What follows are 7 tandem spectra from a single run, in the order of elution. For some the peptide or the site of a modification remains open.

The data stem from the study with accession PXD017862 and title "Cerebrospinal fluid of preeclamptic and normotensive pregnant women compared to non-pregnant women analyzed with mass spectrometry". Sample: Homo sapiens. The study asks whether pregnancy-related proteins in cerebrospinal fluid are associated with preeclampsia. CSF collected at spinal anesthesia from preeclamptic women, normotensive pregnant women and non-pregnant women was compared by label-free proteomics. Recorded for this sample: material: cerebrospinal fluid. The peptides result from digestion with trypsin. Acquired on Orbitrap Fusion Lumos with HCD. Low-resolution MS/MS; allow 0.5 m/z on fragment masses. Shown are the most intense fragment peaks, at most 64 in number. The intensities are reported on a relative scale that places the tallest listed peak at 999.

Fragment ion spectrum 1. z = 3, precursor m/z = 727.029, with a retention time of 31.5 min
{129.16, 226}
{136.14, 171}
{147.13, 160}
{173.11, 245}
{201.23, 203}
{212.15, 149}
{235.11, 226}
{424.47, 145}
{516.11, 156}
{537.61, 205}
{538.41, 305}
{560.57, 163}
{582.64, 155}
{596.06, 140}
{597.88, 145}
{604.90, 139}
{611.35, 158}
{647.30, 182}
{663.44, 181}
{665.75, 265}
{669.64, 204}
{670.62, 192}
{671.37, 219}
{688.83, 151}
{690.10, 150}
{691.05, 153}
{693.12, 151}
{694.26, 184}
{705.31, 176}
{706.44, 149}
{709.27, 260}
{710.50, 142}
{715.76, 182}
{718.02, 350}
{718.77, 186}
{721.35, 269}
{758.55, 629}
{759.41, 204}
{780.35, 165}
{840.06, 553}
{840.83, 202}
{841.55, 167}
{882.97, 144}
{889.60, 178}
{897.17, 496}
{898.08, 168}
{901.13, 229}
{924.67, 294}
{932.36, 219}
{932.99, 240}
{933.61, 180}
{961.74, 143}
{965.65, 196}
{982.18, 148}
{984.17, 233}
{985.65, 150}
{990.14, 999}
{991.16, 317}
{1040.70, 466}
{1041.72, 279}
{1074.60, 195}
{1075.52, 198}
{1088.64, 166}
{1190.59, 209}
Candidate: VTDANYGELQEHKAQ[+0.9840]AYLK (prob. 70%); or VTDANYGELQ[+0.9840]EHKAQAYLK (prob. 10%)
Localization is not certain.
Fragment matches for the first candidate:
{129.16, 226} y1-H2O
{136.14, 171} imm Y
{147.13, 160} y1
{173.11, 245} a2
{201.23, 203} b2
{212.15, 149} y3(2+)
{235.11, 226} unknown
{424.47, 145} unknown
{516.11, 156} unknown
{537.61, 205} unknown
{538.41, 305} unknown
{560.57, 163} y14(3+)
{582.64, 155} unknown
{596.06, 140} unknown
{597.88, 145} unknown
{604.90, 139} unknown
{611.35, 158} unknown
{647.30, 182} b6-NH3
{663.44, 181} unknown
{665.75, 265} y11(2+)
{669.64, 204} unknown
{670.62, 192} unknown
{671.37, 219} unknown
{688.83, 151} unknown
{690.10, 150} unknown
{691.05, 153} unknown
{693.12, 151} unknown
{694.26, 184} y6 or y18(3+)
{705.31, 176} unknown
{706.44, 149} unknown
{709.27, 260} unknown
{710.50, 142} unknown
{715.76, 182} unknown
{718.02, 350} unknown
{718.77, 186} unknown
{721.35, 269} unknown
{758.55, 629} y13(2+)
{759.41, 204} unknown
{780.35, 165} unknown
{840.06, 553} y14(2+)
{840.83, 202} unknown
{841.55, 167} unknown
{882.97, 144} unknown
{889.60, 178} unknown
{897.17, 496} y15(2+)
{898.08, 168} unknown
{901.13, 229} unknown
{924.67, 294} unknown
{932.36, 219} y16(2+)
{932.99, 240} unknown
{933.61, 180} unknown
{961.74, 143} unknown
{965.65, 196} unknown
{982.18, 148} unknown
{984.17, 233} unknown
{985.65, 150} unknown
{990.14, 999} y17(2+)
{991.16, 317} unknown
{1040.70, 466} y18(2+)
{1041.72, 279} unknown
{1074.60, 195} unknown
{1075.52, 198} unknown
{1088.64, 166} y9
{1190.59, 209} unknown

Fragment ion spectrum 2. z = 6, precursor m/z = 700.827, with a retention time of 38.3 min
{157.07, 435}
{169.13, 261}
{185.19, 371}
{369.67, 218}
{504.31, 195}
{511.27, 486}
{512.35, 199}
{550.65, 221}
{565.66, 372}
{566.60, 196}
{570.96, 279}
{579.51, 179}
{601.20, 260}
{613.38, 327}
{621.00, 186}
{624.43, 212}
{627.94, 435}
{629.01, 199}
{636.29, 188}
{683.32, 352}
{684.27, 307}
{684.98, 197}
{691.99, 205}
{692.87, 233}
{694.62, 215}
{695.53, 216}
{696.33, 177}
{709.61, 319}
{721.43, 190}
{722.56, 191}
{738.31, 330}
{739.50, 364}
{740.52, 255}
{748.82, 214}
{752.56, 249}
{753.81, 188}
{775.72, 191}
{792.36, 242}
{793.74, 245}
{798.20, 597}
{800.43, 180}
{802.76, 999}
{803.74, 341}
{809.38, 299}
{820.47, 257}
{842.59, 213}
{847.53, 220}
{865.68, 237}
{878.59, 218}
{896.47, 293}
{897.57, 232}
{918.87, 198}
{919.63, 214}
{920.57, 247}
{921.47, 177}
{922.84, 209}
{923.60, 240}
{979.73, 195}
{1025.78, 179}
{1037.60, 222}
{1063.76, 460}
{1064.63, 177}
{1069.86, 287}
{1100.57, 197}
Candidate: AIPVAQDLNAPSDWDSRGKDSYETSQLDDQSAETHSHK with an M+1 precursor (prob. 80%)
Fragment matches:
{157.07, 435} a2
{169.13, 261} unknown
{185.19, 371} b2
{369.67, 218} y6(2+)
{504.31, 195} unknown
{511.27, 486} unknown
{512.35, 199} unknown
{550.65, 221} unknown
{565.66, 372} unknown
{566.60, 196} unknown
{570.96, 279} unknown
{579.51, 179} unknown
{601.20, 260} unknown
{613.38, 327} unknown
{621.00, 186} unknown
{624.43, 212} unknown
{627.94, 435} y11(2+)
{629.01, 199} unknown
{636.29, 188} unknown
{683.32, 352} unknown
{684.27, 307} unknown
{684.98, 197} unknown
{691.99, 205} unknown
{692.87, 233} unknown
{694.62, 215} unknown
{695.53, 216} b7
{696.33, 177} unknown
{709.61, 319} unknown
{721.43, 190} unknown
{722.56, 191} unknown
{738.31, 330} y6
{739.50, 364} unknown
{740.52, 255} unknown
{748.82, 214} unknown
{752.56, 249} unknown
{753.81, 188} unknown
{775.72, 191} unknown
{792.36, 242} unknown
{793.74, 245} unknown
{798.20, 597} unknown
{800.43, 180} unknown
{802.76, 999} unknown
{803.74, 341} unknown
{809.38, 299} y7
{820.47, 257} unknown
{842.59, 213} y15(2+)
{847.53, 220} unknown
{865.68, 237} unknown
{878.59, 218} unknown
{896.47, 293} y8
{897.57, 232} unknown
{918.87, 198} b17(2+)
{919.63, 214} unknown
{920.57, 247} unknown
{921.47, 177} unknown
{922.84, 209} unknown
{923.60, 240} unknown
{979.73, 195} unknown
{1025.78, 179} unknown
{1037.60, 222} unknown
{1063.76, 460} unknown
{1064.63, 177} unknown
{1069.86, 287} unknown
{1100.57, 197} unknown

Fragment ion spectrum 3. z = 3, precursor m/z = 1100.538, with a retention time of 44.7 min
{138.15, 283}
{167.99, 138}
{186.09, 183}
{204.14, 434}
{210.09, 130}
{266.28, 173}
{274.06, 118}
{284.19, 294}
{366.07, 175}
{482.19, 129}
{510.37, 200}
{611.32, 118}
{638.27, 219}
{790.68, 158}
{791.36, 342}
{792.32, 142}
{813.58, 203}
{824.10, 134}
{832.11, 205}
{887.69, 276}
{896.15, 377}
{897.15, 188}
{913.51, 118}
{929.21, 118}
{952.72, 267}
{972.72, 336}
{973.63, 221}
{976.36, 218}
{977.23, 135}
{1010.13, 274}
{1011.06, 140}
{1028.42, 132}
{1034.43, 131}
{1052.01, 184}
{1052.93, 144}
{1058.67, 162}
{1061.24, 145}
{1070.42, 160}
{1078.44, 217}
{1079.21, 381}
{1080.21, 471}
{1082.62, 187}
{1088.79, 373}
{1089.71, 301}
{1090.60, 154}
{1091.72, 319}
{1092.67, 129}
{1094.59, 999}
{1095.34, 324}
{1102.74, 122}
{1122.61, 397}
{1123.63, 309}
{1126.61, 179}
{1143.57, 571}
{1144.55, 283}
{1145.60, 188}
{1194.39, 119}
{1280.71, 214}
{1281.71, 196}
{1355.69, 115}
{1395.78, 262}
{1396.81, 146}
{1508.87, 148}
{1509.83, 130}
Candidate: SGLDHKFQDDPDGLHQLDGTPLTAEDIVHK with an M+1 precursor (prob. 90%)
Fragment matches:
{138.15, 283} unknown
{167.99, 138} unknown
{186.09, 183} unknown
{204.14, 434} unknown
{210.09, 130} unknown
{266.28, 173} unknown
{274.06, 118} unknown
{284.19, 294} y2
{366.07, 175} unknown
{482.19, 129} unknown
{510.37, 200} b5
{611.32, 118} y5
{638.27, 219} b6
{790.68, 158} unknown
{791.36, 342} unknown
{792.32, 142} unknown
{813.58, 203} unknown
{824.10, 134} unknown
{832.11, 205} b15(2+)
{887.69, 276} y16(2+)
{896.15, 377} b16(2+)
{897.15, 188} unknown
{913.51, 118} b8
{929.21, 118} unknown
{952.72, 267} b17(2+)
{972.72, 336} y18(2+)
{973.63, 221} unknown
{976.36, 218} y26(3+)
{977.23, 135} unknown
{1010.13, 274} b18(2+)
{1011.06, 140} unknown
{1028.42, 132} b9
{1034.43, 131} unknown
{1052.01, 184} unknown
{1052.93, 144} unknown
{1058.67, 162} unknown
{1061.24, 145} unknown
{1070.42, 160} unknown
{1078.44, 217} y20(2+)
{1079.21, 381} unknown
{1080.21, 471} b20-H2O(2+)
{1082.62, 187} unknown
{1088.79, 373} b20(2+)
{1089.71, 301} unknown
{1090.60, 154} unknown
{1091.72, 319} unknown
{1092.67, 129} unknown
{1094.59, 999} parent-H2O(3+)
{1095.34, 324} unknown
{1102.74, 122} unknown
{1122.61, 397} y10
{1123.63, 309} y10 iso1
{1126.61, 179} unknown
{1143.57, 571} b10
{1144.55, 283} b10 iso1
{1145.60, 188} unknown
{1194.39, 119} b22(2+)
{1280.71, 214} y12
{1281.71, 196} y12 iso1
{1355.69, 115} b12
{1395.78, 262} y13
{1396.81, 146} y13 iso1
{1508.87, 148} y14
{1509.83, 130} y14 iso1

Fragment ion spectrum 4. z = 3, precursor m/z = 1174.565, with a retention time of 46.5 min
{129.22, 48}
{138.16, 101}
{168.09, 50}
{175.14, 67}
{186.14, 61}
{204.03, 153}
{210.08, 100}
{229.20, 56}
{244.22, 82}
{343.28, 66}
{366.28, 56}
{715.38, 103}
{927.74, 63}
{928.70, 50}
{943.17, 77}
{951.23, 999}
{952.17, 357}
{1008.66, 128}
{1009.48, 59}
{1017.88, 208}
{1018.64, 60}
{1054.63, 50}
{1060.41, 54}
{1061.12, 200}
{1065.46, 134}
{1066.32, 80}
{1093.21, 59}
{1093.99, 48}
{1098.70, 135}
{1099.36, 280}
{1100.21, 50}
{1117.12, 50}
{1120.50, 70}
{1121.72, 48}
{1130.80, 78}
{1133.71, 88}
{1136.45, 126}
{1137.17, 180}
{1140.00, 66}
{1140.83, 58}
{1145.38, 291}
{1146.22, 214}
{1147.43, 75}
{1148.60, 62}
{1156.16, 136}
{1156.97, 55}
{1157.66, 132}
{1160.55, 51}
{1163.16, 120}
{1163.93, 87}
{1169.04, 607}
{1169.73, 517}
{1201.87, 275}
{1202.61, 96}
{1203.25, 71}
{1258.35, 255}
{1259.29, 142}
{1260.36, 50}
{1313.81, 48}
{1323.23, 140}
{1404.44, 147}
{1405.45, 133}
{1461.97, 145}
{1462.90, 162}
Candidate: N[+0.9840]LNEKDYELLC[+57.0215]LDGTRKPVEEYANC[+57.0215]HLAR (prob. 65%); or NLN[+0.9840]EKDYELLC[+57.0215]LDGTRKPVEEYANC[+57.0215]HLAR (prob. 30%)
Localization is not certain.
Fragment matches for the first candidate:
{129.22, 48} unknown
{138.16, 101} unknown
{168.09, 50} unknown
{175.14, 67} y1
{186.14, 61} unknown
{204.03, 153} unknown
{210.08, 100} unknown
{229.20, 56} unknown
{244.22, 82} unknown
{343.28, 66} b3
{366.28, 56} unknown
{715.38, 103} b6
{927.74, 63} unknown
{928.70, 50} unknown
{943.17, 77} unknown
{951.23, 999} y16(2+)
{952.17, 357} unknown
{1008.66, 128} y17(2+)
{1009.48, 59} unknown
{1017.88, 208} y25(3+)
{1018.64, 60} unknown
{1054.63, 50} unknown
{1060.41, 54} unknown
{1061.12, 200} unknown
{1065.46, 134} y18(2+)
{1066.32, 80} unknown
{1093.21, 59} unknown
{1093.99, 48} unknown
{1098.70, 135} y27(3+)
{1099.36, 280} unknown
{1100.21, 50} unknown
{1117.12, 50} unknown
{1120.50, 70} b9
{1121.72, 48} unknown
{1130.80, 78} b19(2+)
{1133.71, 88} y9
{1136.45, 126} unknown
{1137.17, 180} unknown
{1140.00, 66} unknown
{1140.83, 58} unknown
{1145.38, 291} y19(2+)
{1146.22, 214} unknown
{1147.43, 75} unknown
{1148.60, 62} unknown
{1156.16, 136} unknown
{1156.97, 55} unknown
{1157.66, 132} unknown
{1160.55, 51} unknown
{1163.16, 120} unknown
{1163.93, 87} unknown
{1169.04, 607} unknown
{1169.73, 517} unknown
{1201.87, 275} y20(2+)
{1202.61, 96} unknown
{1203.25, 71} unknown
{1258.35, 255} y21(2+)
{1259.29, 142} unknown
{1260.36, 50} unknown
{1313.81, 48} y22-H2O(2+)
{1323.23, 140} unknown
{1404.44, 147} y23(2+)
{1405.45, 133} unknown
{1461.97, 145} y24(2+)
{1462.90, 162} unknown

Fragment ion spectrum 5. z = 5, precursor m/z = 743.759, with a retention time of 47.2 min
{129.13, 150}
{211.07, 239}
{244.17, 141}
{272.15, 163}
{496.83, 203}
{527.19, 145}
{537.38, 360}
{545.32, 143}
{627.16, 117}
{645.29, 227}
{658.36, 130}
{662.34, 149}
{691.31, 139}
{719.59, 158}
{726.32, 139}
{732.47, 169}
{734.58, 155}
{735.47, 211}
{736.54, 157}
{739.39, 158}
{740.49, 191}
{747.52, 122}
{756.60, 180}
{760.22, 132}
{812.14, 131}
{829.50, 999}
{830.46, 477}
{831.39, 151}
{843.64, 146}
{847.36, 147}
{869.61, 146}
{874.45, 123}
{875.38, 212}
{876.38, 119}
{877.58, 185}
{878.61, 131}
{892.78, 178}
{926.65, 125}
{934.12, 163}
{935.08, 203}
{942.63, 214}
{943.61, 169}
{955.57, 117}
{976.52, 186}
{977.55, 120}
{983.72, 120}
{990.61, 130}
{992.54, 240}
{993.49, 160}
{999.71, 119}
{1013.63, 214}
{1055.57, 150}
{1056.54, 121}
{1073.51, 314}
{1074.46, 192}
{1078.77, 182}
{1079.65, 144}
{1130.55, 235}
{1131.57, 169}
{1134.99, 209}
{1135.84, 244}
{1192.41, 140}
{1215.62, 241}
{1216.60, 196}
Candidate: TGLEAISN[+0.9840]HKETEEKTVSEALLMEPTDDGNTTPR (prob. 65%)
Fragment matches:
{129.13, 150} unknown
{211.07, 239} unknown
{244.17, 141} a3
{272.15, 163} y2 or b3
{496.83, 203} unknown
{527.19, 145} unknown
{537.38, 360} y10(2+)
{545.32, 143} unknown
{627.16, 117} unknown
{645.29, 227} y6
{658.36, 130} unknown
{662.34, 149} unknown
{691.31, 139} unknown
{719.59, 158} unknown
{726.32, 139} unknown
{732.47, 169} unknown
{734.58, 155} unknown
{735.47, 211} unknown
{736.54, 157} unknown
{739.39, 158} unknown
{740.49, 191} parent-H2O(5+)
{747.52, 122} unknown
{756.60, 180} unknown
{760.22, 132} y7
{812.14, 131} unknown
{829.50, 999} unknown
{830.46, 477} unknown
{831.39, 151} unknown
{843.64, 146} unknown
{847.36, 147} unknown
{869.61, 146} unknown
{874.45, 123} unknown
{875.38, 212} y8
{876.38, 119} y8 iso1
{877.58, 185} unknown
{878.61, 131} unknown
{892.78, 178} unknown
{926.65, 125} unknown
{934.12, 163} unknown
{935.08, 203} b17(2+)
{942.63, 214} unknown
{943.61, 169} unknown
{955.57, 117} unknown
{976.52, 186} y9
{977.55, 120} y9 iso1
{983.72, 120} unknown
{990.61, 130} unknown
{992.54, 240} unknown
{993.49, 160} unknown
{999.71, 119} unknown
{1013.63, 214} unknown
{1055.57, 150} y10-H2O
{1056.54, 121} y10-H2O iso1
{1073.51, 314} y10
{1074.46, 192} y10 iso1
{1078.77, 182} b20(2+)
{1079.65, 144} unknown
{1130.55, 235} unknown
{1131.57, 169} unknown
{1134.99, 209} b21(2+)
{1135.84, 244} unknown
{1192.41, 140} unknown
{1215.62, 241} unknown
{1216.60, 196} unknown

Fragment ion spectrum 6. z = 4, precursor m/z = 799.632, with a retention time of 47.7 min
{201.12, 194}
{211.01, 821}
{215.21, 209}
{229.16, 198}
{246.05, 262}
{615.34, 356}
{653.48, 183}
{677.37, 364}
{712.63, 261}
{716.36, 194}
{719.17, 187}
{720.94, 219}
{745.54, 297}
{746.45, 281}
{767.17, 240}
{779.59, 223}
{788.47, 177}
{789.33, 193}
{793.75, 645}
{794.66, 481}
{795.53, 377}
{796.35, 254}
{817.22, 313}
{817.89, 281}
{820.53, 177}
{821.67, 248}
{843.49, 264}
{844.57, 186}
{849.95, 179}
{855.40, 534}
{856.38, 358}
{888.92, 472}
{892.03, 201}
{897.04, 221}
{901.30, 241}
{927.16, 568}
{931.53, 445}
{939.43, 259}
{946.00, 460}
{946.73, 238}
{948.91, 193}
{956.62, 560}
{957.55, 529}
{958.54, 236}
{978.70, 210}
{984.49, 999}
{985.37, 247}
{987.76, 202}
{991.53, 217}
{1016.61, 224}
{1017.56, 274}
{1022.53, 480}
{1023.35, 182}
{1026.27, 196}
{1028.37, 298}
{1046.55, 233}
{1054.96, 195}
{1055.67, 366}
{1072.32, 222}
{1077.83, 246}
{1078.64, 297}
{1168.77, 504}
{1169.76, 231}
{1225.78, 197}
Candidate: MNNGDVDLTSDRYSMVGGN[+0.9840]LVINNPDKQK (prob. 35%); or MNNGDVDLTSDRYSMVGGNLVINN[+0.9840]PDKQK (prob. 20%); or MNNGDVDLTSDRYSMVGGNLVIN[+0.9840]NPDKQK (prob. 15%); or MNN[+0.9840]GDVDLTSDRYSMVGGNLVINNPDKQK (prob. 10%)
Localization is not certain.
Fragment matches for the first candidate:
{201.12, 194} unknown
{211.01, 821} unknown
{215.21, 209} unknown
{229.16, 198} b2-NH3
{246.05, 262} b2
{615.34, 356} y5
{653.48, 183} unknown
{677.37, 364} unknown
{712.63, 261} unknown
{716.36, 194} unknown
{719.17, 187} unknown
{720.94, 219} unknown
{745.54, 297} unknown
{746.45, 281} unknown
{767.17, 240} unknown
{779.59, 223} unknown
{788.47, 177} unknown
{789.33, 193} unknown
{793.75, 645} unknown
{794.66, 481} unknown
{795.53, 377} unknown
{796.35, 254} unknown
{817.22, 313} unknown
{817.89, 281} unknown
{820.53, 177} unknown
{821.67, 248} unknown
{843.49, 264} y7
{844.57, 186} unknown
{849.95, 179} unknown
{855.40, 534} unknown
{856.38, 358} unknown
{888.92, 472} y24(3+)
{892.03, 201} unknown
{897.04, 221} unknown
{901.30, 241} unknown
{927.16, 568} unknown
{931.53, 445} unknown
{939.43, 259} unknown
{946.00, 460} unknown
{946.73, 238} unknown
{948.91, 193} unknown
{956.62, 560} y8
{957.55, 529} unknown
{958.54, 236} unknown
{978.70, 210} unknown
{984.49, 999} y27(3+)
{985.37, 247} unknown
{987.76, 202} unknown
{991.53, 217} unknown
{1016.61, 224} unknown
{1017.56, 274} y18(2+) or b28(3+)
{1022.53, 480} y28(3+)
{1023.35, 182} unknown
{1026.27, 196} unknown
{1028.37, 298} unknown
{1046.55, 233} unknown
{1054.96, 195} unknown
{1055.67, 366} y9
{1072.32, 222} unknown
{1077.83, 246} unknown
{1078.64, 297} unknown
{1168.77, 504} y10
{1169.76, 231} y10 iso1
{1225.78, 197} unknown

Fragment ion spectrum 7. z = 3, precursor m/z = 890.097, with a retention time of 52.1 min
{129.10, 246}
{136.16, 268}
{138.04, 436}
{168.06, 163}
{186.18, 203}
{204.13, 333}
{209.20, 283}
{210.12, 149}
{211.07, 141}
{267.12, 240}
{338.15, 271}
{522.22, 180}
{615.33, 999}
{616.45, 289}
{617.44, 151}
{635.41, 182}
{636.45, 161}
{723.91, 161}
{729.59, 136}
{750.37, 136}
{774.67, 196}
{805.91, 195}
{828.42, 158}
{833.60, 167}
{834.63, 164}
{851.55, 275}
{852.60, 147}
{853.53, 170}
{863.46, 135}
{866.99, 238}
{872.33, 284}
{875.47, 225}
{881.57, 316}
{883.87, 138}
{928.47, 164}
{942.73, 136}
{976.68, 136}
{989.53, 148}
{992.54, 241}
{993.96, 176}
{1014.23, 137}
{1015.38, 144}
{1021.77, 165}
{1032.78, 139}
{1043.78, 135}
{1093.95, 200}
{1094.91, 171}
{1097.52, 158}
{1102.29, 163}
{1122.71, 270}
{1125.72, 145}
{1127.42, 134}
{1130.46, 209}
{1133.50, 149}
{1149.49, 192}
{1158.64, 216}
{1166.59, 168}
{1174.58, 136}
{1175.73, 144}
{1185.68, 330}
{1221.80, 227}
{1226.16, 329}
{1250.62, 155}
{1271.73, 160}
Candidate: AHQ[+0.9840]LAIDTYQEFEETYIPKDQK (prob. 90%)
Fragment matches:
{129.10, 246} y1-H2O
{136.16, 268} imm Y
{138.04, 436} y2(2+)
{168.06, 163} unknown
{186.18, 203} unknown
{204.13, 333} unknown
{209.20, 283} b2
{210.12, 149} unknown
{211.07, 141} unknown
{267.12, 240} unknown
{338.15, 271} b3
{522.22, 180} b5
{615.33, 999} y5
{616.45, 289} y5 iso1
{617.44, 151} unknown
{635.41, 182} b6
{636.45, 161} unknown
{723.91, 161} unknown
{729.59, 136} unknown
{750.37, 136} b7
{774.67, 196} b13(2+)
{805.91, 195} unknown
{828.42, 158} unknown
{833.60, 167} unknown
{834.63, 164} unknown
{851.55, 275} b8
{852.60, 147} b8 iso1
{853.53, 170} unknown
{863.46, 135} unknown
{866.99, 238} unknown
{872.33, 284} unknown
{875.47, 225} unknown
{881.57, 316} unknown
{883.87, 138} unknown
{928.47, 164} unknown
{942.73, 136} unknown
{976.68, 136} unknown
{989.53, 148} unknown
{992.54, 241} y8
{993.96, 176} unknown
{1014.23, 137} unknown
{1015.38, 144} unknown
{1021.77, 165} unknown
{1032.78, 139} unknown
{1043.78, 135} unknown
{1093.95, 200} unknown
{1094.91, 171} unknown
{1097.52, 158} unknown
{1102.29, 163} unknown
{1122.71, 270} unknown
{1125.72, 145} unknown
{1127.42, 134} unknown
{1130.46, 209} unknown
{1133.50, 149} unknown
{1149.49, 192} unknown
{1158.64, 216} unknown
{1166.59, 168} unknown
{1174.58, 136} unknown
{1175.73, 144} unknown
{1185.68, 330} unknown
{1221.80, 227} unknown
{1226.16, 329} unknown
{1250.62, 155} y10
{1271.73, 160} b11